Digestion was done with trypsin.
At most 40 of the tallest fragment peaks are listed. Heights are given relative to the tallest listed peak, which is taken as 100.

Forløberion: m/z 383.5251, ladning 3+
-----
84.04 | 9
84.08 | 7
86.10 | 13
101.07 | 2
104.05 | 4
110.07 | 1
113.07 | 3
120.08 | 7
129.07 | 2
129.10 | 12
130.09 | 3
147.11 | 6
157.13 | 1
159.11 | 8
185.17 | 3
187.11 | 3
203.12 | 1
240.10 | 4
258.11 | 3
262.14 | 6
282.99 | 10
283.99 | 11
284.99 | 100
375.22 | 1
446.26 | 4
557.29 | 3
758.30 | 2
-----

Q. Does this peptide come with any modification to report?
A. The answer is no.

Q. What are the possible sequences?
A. SVEQMQALDK 0.99

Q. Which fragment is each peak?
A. 86.10 = imm. L/I, 129.10 = y1-H2O, 84.04 = imm. E-H2O, 159.11 = a2, 84.08 = imm. K-NH3, 147.11 = y1, 262.14 = y2, 104.05 = imm. M, 446.26 = y4, 187.11 = b2, 130.09 = y1-NH3, 557.29 = y5-NH3, 101.07 = imm. Q, 375.22 = y3

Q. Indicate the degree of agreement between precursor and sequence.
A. Taking 383.5254 as the calculated m/z, the error equals -0.7 ppm.

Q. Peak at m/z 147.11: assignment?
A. Identity of m/z 147.11: y1 - the last residue (K), charge 1+.

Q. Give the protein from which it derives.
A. Adenylate kinase (adk, P56104, Helicobacter pylori), residues 92 to 101.

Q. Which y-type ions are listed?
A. y1, y2, y3 and y4.